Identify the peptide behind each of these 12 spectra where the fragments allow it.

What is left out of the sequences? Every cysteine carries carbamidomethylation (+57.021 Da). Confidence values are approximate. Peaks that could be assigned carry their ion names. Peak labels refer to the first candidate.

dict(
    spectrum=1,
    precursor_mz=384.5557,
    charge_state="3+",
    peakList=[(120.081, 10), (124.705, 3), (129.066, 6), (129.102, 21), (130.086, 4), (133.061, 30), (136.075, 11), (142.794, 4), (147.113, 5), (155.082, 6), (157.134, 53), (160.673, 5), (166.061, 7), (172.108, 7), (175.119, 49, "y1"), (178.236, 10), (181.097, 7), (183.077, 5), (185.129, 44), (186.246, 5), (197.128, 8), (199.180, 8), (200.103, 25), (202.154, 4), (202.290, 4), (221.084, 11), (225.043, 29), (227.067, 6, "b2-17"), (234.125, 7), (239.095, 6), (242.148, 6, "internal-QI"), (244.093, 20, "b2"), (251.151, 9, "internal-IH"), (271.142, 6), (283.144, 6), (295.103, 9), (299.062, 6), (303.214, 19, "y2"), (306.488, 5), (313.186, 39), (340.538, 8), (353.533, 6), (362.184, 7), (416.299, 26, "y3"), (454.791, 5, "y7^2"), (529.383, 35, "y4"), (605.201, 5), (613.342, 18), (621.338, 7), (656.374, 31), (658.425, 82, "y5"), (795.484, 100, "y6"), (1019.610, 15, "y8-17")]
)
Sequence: DQIHEILKR
Confidence in the match: secure, 99%
Elemental formula: C50H86N16O15 | Precursor mass error: -0.5 ppm | Share of listed intensity explained: 43% | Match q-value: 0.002

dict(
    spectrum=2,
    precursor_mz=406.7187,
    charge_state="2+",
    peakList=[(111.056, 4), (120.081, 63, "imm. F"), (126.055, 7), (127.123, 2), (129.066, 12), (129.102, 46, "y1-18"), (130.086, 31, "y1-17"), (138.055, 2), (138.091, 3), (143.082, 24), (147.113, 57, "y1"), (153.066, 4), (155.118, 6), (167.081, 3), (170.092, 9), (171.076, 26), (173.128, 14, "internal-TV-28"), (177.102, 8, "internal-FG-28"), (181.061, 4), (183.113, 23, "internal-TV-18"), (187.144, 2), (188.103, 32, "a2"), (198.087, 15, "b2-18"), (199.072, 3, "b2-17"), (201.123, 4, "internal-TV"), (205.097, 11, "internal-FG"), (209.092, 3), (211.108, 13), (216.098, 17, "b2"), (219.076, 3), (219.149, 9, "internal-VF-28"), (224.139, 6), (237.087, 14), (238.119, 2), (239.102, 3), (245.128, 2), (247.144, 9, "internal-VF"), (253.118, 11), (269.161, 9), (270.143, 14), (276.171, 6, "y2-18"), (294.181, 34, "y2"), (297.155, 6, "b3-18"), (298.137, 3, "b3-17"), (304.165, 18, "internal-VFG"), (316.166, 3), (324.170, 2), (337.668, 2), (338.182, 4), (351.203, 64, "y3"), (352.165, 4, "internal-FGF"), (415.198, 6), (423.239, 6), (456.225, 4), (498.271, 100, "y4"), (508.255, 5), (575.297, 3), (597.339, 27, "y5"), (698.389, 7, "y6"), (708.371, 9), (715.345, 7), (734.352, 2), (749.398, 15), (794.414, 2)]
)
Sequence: NTVFGFK
Confidence in the match: secure, 98%
Elemental formula: C39H57N9O10 | Precursor mass error: +0.0 ppm | Share of listed intensity explained: 71% | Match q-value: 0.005

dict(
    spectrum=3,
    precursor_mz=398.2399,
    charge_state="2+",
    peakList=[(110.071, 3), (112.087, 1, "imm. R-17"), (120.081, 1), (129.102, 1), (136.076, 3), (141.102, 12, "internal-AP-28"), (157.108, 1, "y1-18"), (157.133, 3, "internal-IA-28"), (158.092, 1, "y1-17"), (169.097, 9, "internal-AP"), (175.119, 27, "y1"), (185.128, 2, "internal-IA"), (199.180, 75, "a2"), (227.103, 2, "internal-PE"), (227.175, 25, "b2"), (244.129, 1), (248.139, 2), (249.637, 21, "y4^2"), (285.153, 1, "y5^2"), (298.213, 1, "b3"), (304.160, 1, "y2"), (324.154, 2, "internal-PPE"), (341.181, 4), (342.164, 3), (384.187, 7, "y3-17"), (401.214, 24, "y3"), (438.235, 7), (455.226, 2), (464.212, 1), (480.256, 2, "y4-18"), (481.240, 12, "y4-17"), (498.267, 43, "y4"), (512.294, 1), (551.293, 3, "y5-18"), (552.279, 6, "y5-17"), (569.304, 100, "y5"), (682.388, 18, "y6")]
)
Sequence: IIAPPER
Confidence in the match: probable, 95%
Elemental formula: C36H62N10O10 | Precursor mass error: +0.3 ppm | Share of listed intensity explained: 93% | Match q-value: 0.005

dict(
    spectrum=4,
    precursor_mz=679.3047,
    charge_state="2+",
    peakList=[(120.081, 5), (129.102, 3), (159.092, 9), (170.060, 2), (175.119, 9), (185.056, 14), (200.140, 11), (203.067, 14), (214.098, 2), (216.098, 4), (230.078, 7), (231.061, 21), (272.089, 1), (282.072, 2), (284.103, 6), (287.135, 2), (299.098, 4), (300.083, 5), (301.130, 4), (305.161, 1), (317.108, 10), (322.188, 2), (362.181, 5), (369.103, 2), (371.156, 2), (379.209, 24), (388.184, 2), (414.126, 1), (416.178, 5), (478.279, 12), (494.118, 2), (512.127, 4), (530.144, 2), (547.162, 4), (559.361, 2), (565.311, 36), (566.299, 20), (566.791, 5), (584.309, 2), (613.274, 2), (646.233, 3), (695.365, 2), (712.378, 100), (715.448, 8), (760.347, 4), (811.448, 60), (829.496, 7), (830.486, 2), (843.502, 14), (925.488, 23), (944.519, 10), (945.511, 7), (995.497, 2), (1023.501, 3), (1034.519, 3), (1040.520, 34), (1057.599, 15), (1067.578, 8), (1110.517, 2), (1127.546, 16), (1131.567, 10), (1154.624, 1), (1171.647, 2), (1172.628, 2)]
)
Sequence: unknown

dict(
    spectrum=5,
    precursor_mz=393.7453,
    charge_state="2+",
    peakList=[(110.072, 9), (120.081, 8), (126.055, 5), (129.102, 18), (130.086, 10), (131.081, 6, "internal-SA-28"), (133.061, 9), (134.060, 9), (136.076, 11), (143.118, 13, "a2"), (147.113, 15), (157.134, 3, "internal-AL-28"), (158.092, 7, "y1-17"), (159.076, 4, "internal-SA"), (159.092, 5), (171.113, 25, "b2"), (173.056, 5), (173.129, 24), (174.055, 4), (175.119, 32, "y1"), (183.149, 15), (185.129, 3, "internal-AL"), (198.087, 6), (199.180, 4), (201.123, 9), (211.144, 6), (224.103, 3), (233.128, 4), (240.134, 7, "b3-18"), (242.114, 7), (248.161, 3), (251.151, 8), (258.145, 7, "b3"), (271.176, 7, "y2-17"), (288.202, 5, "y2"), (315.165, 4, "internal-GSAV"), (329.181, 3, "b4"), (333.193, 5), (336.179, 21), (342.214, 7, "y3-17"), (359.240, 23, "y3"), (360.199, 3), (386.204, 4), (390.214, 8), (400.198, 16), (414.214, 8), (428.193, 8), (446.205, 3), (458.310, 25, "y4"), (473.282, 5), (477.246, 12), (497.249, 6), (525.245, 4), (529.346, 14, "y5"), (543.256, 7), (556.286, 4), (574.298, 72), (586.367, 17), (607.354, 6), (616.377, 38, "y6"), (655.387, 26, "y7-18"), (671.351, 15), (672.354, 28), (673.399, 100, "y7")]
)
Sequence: IGSAVALR
Confidence in the match: secure, 98%
Elemental formula: C34H63N11O10 | Precursor mass error: +0.1 ppm | Share of listed intensity explained: 44% | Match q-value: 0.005

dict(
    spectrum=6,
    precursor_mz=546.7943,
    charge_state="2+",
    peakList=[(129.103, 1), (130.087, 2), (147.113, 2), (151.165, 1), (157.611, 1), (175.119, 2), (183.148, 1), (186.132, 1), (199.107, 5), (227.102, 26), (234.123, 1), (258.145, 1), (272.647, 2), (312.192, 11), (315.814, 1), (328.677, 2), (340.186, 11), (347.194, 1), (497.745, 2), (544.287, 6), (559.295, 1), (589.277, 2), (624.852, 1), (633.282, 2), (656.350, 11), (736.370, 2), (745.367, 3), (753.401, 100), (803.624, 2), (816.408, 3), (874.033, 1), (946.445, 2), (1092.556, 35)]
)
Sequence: not identified

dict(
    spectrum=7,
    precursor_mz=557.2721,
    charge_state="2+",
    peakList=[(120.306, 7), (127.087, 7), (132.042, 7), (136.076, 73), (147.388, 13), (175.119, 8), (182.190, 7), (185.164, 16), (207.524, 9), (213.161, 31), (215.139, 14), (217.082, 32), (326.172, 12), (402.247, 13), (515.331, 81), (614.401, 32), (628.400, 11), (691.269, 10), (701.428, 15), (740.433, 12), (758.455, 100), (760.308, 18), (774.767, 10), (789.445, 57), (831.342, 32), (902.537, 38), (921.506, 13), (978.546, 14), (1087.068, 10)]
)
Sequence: unidentified

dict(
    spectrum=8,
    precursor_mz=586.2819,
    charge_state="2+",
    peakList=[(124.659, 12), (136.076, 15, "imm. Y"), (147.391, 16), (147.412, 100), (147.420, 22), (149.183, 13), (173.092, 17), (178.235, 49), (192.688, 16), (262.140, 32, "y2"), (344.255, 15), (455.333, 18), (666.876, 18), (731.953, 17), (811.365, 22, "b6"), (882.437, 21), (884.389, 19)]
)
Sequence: RFYSPCVDK
Confidence in the match: uncertain, 55%

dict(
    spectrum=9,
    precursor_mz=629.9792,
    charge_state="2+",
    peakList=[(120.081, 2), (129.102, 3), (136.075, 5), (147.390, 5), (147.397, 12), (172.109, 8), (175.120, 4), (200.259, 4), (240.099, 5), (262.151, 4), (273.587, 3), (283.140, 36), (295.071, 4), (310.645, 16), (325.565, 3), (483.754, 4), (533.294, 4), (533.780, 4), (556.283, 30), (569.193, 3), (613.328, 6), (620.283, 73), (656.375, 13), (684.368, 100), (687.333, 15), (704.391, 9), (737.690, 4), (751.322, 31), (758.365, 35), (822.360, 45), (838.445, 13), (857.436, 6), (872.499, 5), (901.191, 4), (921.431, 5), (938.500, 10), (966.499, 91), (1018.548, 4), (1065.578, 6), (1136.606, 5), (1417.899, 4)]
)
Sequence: unassigned

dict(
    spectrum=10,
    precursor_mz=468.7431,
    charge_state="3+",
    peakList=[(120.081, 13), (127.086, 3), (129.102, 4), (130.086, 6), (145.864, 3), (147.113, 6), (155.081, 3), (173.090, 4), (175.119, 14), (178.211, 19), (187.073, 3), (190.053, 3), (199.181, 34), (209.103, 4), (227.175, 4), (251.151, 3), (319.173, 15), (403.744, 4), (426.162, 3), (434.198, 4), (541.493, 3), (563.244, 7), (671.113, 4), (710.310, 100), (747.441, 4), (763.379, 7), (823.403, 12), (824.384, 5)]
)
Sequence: no confident match

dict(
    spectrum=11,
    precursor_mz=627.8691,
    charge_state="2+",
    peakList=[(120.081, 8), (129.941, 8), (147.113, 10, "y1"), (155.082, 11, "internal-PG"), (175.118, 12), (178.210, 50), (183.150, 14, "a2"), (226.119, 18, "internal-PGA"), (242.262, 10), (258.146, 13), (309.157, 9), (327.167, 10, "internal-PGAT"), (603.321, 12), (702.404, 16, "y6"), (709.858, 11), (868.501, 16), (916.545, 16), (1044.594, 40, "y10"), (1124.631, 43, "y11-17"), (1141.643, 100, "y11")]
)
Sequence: LPGATIVEDIVK
Confidence in the match: probable, 90%
Elemental formula: C57H99N13O18 | Precursor mass error: +0.4 ppm | Share of listed intensity explained: 61% | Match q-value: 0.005

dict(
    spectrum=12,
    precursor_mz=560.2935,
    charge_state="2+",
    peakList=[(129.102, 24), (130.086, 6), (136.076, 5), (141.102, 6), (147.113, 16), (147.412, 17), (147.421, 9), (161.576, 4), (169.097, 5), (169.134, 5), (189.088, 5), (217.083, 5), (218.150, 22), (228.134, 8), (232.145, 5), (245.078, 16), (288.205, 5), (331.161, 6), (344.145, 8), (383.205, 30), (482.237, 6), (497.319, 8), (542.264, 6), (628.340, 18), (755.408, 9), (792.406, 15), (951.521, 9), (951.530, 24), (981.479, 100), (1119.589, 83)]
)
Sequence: unknown

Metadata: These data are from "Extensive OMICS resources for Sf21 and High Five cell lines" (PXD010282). The study covers Spodoptera frugiperda and Trichoplusia ni. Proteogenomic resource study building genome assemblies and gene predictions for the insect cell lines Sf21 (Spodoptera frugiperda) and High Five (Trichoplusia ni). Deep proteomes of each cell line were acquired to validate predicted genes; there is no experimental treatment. Peptides were produced with trypsin as the protease. Fragments with a clear isotope pattern were recalculated as singly charged ions.